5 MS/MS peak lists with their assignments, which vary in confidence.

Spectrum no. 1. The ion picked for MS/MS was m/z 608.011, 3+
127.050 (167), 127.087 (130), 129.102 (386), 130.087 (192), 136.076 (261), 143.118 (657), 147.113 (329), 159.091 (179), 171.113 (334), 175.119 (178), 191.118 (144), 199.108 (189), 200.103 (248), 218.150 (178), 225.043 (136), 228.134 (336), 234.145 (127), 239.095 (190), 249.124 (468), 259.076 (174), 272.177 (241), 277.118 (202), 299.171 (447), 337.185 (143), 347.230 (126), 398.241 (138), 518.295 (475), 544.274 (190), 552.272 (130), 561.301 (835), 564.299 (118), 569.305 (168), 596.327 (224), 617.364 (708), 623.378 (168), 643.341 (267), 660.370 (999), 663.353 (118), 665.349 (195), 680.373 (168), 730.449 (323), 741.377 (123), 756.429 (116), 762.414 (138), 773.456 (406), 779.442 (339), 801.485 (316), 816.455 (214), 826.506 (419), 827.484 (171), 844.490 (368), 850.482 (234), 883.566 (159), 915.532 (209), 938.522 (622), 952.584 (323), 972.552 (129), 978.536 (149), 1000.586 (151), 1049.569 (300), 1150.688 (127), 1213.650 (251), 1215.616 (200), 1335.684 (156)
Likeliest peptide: VAKVSFTGSTATGKQIAR
Estimated probability: 90%
Not ruled out: none close
Modified residues: none
Elemental formula: C79H136N24O25
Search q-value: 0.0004
Taxon: Enterobacter cloacae
Order not fixed by the main ion series: V1-A2, V4-T10, T12-K14, Q15-A17
What each peak is: [(175.119, "y1"), (773.456, "y7"), (844.490, "y8"), (762.414, "y15++"), (171.113, "b2"), (978.536, "b10"), (1049.569, "b11"), (1335.684, "b14"), (756.429, "y7-NH3"), (826.506, "y8-H2O"), (827.484, "y8-NH3"), (660.370, "y13-H2O++"), (234.145, "b5-H2O++"), (143.118, "a2")]

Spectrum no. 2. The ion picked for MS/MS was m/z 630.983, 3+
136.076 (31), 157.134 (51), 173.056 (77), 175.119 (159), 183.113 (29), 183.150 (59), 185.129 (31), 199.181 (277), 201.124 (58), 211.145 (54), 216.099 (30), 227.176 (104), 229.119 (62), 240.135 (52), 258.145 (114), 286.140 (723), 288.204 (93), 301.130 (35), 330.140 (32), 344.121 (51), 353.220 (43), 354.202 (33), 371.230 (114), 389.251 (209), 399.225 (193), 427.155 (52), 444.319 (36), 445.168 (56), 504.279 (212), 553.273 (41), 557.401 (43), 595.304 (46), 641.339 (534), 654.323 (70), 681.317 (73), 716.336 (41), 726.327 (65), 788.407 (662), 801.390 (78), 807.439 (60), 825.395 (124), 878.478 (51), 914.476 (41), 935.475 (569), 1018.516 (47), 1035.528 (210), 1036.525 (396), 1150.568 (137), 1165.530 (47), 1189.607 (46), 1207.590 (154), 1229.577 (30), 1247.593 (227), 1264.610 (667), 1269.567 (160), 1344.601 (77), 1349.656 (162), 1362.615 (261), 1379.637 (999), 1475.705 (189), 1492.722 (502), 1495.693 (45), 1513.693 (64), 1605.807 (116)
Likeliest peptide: GDIIIDGGNTFFHDTIR
Estimated probability: 99%
Not ruled out: none close
Modified residues: none
Elemental formula: C84H127N23O27
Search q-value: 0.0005
Taxon: Enterobacter cloacae
Order not fixed by the main ion series: G1-D2
What each peak is: [(175.119, "y1"), (288.204, "y2"), (389.251, "y3"), (504.279, "y4"), (641.339, "y5"), (788.407, "y6"), (935.475, "y7"), (1036.525, "y8"), (1150.568, "y9"), (1207.590, "y10"), (1264.610, "y11"), (1379.637, "y12"), (1492.722, "y13"), (1605.807, "y14"), (173.056, "b2"), (286.140, "b3"), (399.225, "b4"), (1018.516, "y8-H2O"), (1247.593, "y11-NH3"), (1362.615, "y12-NH3"), (681.317, "y12-H2O++"), (1475.705, "y13-NH3"), (258.145, "a3"), (371.230, "a4"), (199.181, "int II-CO"), (201.124, "int DI-CO"), (216.099, "int NT"), (227.176, "int II"), (229.119, "int DI"), (330.140, "int GGNT"), (344.121, "int DGGN")]

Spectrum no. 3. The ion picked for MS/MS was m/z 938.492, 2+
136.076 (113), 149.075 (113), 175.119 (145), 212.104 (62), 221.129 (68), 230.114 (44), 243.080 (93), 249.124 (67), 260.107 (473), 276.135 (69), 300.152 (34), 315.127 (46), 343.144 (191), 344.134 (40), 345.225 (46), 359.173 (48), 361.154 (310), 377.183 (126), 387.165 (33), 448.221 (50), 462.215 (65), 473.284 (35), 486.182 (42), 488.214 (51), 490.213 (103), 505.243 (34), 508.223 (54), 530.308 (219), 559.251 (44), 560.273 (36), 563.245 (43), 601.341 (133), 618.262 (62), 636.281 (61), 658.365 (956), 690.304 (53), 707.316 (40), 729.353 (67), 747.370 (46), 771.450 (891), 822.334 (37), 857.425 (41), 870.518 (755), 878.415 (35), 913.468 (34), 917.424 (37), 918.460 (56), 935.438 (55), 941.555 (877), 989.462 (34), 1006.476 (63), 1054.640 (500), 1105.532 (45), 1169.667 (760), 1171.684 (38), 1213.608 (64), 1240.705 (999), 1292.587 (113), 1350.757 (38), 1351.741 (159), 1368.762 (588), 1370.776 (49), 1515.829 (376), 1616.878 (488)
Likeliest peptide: MQTFQADLAVIGAGGAGLR
Estimated probability: 99%
Not ruled out: none close
Modified residues: none
Elemental formula: C81H134N24O25S
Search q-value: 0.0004
Order not fixed by the main ion series: M1-Q2, G15-A16, G17-L18
What each peak is: [(175.119, "y1"), (345.225, "y3"), (473.284, "y5"), (530.308, "y6"), (601.341, "y7"), (658.365, "y8"), (771.450, "y9"), (870.518, "y10"), (941.555, "y11"), (1054.640, "y12"), (1169.667, "y13"), (1240.705, "y14"), (1368.762, "y15"), (1515.829, "y16"), (1616.878, "y17"), (260.107, "b2"), (361.154, "b3"), (508.223, "b4"), (636.281, "b5"), (707.316, "b6"), (935.438, "b8"), (1006.476, "b9"), (1105.532, "b10"), (1350.757, "y15-H2O"), (1351.741, "y15-NH3"), (243.080, "b2-NH3"), (343.144, "b3-H2O"), (490.213, "b4-H2O"), (917.424, "b8-H2O"), (212.104, "int QT-H2O"), (221.129, "int TF-CO"), (230.114, "int QT"), (249.124, "int TF"), (276.135, "int FQ"), (300.152, "int ADL"), (315.127, "int QAD"), (359.173, "int QTF-H2O"), (377.183, "int QTF"), (448.221, "int TFQA"), (505.243, "int QTFQ")]

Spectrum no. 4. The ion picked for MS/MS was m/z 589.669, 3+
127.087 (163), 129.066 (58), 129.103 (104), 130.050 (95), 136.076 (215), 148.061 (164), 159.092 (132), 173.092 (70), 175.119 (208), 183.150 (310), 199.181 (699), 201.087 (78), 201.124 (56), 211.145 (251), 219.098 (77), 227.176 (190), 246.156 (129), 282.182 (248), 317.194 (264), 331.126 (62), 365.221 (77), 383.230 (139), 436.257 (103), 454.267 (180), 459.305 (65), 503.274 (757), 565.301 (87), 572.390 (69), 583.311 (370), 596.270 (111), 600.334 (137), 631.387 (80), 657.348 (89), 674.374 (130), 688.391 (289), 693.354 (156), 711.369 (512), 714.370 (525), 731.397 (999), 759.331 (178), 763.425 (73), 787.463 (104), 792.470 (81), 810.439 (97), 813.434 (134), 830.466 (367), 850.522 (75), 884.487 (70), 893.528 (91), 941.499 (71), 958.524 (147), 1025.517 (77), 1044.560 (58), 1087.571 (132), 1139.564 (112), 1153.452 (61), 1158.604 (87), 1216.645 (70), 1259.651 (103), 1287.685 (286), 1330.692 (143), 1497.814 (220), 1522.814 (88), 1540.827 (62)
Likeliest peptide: LLILDEPTAGVDIELR
Estimated probability: 80%
Not ruled out: something else - 20%
What each peak is: [(175.119, "y1"), (714.370, "y13++"), (1540.827, "y14"), (227.176, "b2"), (1522.814, "y14-H2O"), (199.181, "a2")]

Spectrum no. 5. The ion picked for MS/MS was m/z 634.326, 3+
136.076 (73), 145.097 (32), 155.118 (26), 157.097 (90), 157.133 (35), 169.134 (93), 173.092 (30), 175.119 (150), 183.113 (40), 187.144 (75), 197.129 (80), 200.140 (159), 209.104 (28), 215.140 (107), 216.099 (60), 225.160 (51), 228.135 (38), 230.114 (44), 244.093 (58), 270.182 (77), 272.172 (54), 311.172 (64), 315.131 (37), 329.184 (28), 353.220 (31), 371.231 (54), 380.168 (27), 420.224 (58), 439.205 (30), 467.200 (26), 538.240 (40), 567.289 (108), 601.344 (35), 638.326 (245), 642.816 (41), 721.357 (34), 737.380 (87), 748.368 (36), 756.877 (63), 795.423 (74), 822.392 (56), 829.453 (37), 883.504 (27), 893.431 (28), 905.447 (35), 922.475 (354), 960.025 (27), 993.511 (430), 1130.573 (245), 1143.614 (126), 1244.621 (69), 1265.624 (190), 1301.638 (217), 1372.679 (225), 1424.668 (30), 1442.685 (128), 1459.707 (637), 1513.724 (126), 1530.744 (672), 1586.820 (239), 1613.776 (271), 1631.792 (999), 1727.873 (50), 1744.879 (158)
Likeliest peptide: GVITASAGNHAQGVAFSSAR
Estimated probability: 99%
Not ruled out: none close
Modified residues: none
Elemental formula: C80H129N27O27
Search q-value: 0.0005
Order not fixed by the main ion series: G1-V2, Q12-V14, S17-A19
What each peak is: [(175.119, "y1"), (420.224, "y4"), (567.289, "y5"), (638.326, "y6"), (922.475, "y9"), (993.511, "y10"), (1130.573, "y11"), (1244.621, "y12"), (1301.638, "y13"), (1372.679, "y14"), (1459.707, "y15"), (1530.744, "y16"), (1631.792, "y17"), (1744.879, "y18"), (157.097, "b2"), (270.182, "b3"), (371.231, "b4"), (905.447, "y9-NH3"), (642.816, "y13-NH3++"), (1442.685, "y15-NH3"), (721.357, "y15-H2O++"), (1513.724, "y16-NH3"), (756.877, "y16-H2O++"), (1613.776, "y17-H2O"), (353.220, "b4-H2O"), (145.097, "int TA-CO"), (173.092, "int TA"), (187.144, "int IT-CO"), (197.129, "int IT-H2O"), (209.104, "int HA"), (215.140, "int IT"), (216.099, "int SAG"), (228.135, "int GVA"), (230.114, "int ASA"), (380.168, "int AGNH")]

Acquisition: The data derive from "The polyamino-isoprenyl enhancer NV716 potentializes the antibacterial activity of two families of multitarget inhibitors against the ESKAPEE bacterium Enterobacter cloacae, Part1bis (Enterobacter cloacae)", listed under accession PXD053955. Derived from Enterobacter cloacae. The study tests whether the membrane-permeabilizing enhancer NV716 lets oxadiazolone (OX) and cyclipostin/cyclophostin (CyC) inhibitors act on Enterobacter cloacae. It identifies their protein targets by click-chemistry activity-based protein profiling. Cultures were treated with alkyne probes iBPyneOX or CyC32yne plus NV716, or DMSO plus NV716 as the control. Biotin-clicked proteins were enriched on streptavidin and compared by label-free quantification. Cells treated overnight with probe plus NV716 were bead-lysed, clicked to desthiobiotin-PEG3-azide and enriched on streptavidin. Proteins ran briefly into a NuPAGE gel and were trypsin digested. LC-MS/MS ran on a Q Exactive Plus with HCD, label-free quantification. The digestion used trypsin. Mass spectrometer: Q Exactive Plus. The peak lists were processed by MaxQuant, which moves fragments of known charge to their 1+ m/z.